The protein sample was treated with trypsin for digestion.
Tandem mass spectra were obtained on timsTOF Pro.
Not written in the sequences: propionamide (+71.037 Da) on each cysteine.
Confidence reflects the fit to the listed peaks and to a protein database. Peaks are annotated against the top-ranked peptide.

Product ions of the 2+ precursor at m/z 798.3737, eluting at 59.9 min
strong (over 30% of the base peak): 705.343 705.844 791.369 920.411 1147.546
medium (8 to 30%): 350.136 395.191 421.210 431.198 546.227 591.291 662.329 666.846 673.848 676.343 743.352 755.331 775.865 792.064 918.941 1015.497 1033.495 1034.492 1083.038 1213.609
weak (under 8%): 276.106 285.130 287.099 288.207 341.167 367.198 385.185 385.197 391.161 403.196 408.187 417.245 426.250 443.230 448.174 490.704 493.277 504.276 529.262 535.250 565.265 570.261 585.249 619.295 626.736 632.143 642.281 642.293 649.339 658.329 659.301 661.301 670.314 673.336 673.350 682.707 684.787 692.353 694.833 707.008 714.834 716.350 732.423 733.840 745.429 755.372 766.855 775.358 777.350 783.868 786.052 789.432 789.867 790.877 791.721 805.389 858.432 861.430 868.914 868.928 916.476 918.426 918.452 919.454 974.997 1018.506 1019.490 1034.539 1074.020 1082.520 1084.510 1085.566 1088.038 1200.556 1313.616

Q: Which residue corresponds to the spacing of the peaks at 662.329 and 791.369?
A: Between the peaks lies a gap of 129.040, matching glutamate (E), for which the residue mass is 129.043.

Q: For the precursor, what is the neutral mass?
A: 1594.733 Da, i.e. (m/z − 1.00728) × 2.

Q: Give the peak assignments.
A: 417.25 is y3 +LER | 591.29 is y4 +C | 662.33 is y5 +A | 791.37 is y6 +E | 920.41 is y7 +E | 1033.50 is y8 +L | 1147.55 is y9 +N | 350.14 is b3 +FDS | 676.34 is b6 +VNL | 1015.50 is y8-H2O | 565.27 is y9-H2O++ | 431.20 is b4-H2O | 546.23 is b5-NH3 | 658.33 is b6-H2O | 659.30 is b6-NH3 | 789.87 is prec-NH3++ | 1034.49 is y8 M+1

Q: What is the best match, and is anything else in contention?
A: {"FDSVNLEEACLER": "99%"}